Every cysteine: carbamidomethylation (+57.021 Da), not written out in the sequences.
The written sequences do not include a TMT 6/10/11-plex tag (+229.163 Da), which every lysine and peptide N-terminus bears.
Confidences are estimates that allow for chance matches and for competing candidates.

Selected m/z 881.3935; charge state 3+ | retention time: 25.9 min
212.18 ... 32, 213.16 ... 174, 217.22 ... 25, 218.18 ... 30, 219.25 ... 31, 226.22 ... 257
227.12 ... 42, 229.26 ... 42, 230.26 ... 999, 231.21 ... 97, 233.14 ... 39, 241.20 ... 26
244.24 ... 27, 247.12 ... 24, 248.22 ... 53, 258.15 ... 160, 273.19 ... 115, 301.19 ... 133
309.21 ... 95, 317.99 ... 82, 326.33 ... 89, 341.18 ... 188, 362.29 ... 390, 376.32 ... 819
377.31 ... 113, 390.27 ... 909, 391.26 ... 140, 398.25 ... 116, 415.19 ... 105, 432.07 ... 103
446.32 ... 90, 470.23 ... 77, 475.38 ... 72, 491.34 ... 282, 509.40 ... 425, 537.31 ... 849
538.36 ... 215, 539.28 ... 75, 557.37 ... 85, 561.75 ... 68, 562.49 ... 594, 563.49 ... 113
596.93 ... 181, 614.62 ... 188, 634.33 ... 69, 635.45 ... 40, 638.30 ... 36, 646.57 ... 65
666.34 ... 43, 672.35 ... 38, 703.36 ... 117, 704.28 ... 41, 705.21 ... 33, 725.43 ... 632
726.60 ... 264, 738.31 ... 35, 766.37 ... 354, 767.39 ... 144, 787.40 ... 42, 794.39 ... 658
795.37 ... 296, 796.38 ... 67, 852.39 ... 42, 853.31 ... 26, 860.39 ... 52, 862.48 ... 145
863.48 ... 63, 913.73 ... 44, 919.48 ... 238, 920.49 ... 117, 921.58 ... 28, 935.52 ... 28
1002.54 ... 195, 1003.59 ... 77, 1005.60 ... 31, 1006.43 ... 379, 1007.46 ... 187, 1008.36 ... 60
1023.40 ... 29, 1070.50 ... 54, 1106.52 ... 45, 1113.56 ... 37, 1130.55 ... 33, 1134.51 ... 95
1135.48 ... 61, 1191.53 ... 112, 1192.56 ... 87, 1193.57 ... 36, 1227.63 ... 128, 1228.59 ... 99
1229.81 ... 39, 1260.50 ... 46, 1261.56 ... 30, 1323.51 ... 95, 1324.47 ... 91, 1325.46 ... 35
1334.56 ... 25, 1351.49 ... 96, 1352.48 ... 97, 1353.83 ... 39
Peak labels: 390.27 -> b1, 537.31 -> b2, 376.32 -> y1, 794.39 -> b4, 725.43 -> y4, 562.49 -> y3, 509.40 -> a2, 362.29 -> a1, 1006.43 -> b6, 766.37 -> a4, 795.37 -> b4 M+1, 491.34 -> y2, 919.48 -> y6, 538.36 -> b2 M+1, 1007.46 -> b6 M+1, 862.48 -> y5, 391.26 -> b1 M+1, 920.49 -> y6 M+1, 563.49 -> y3 M+1, 377.31 -> y1 M+1, 1191.53 -> b8, 1352.48 -> b9 M+1, 1351.49 -> b9, 1134.51 -> b7, 1192.56 -> b8 M+1, 634.33 -> b3, 646.57 -> y9^2, 1135.48 -> b7 M+1, 1106.52 -> a7, 1334.56 -> b9-NH3
Call: CFPCPDQGCPQM(ox)GHYADK
Posterior probability: 99%
Chemical formula: C106[13C]8H170N28[15N]2O34S4
Precursor mass error: -0.0 ppm
Cleavages seen: 14 of 17
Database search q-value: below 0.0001
Source protein: Inactive pancreatic lipase-related protein 1 (Pnliprp1, Q5BKQ4)
Organism: Mus musculus
Residues the ladder does not order: P5-D6, P10-M12

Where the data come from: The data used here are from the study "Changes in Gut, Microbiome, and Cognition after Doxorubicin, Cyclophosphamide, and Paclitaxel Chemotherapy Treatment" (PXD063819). Sample organism: Mus musculus. Mice were treated with chemotherapy (doxorubicin, cyclophosphamide and paclitaxel) to relate intestinal inflammation, gut microbiome changes and cognitive changes. Proteins were quantified in one TMT multiplex combining treated and control samples, split into basic-pH super-fractions. The digestion used trypsin. Source instrument: Orbitrap Eclipse. The fragment scans are low resolution (about ±0.5 m/z).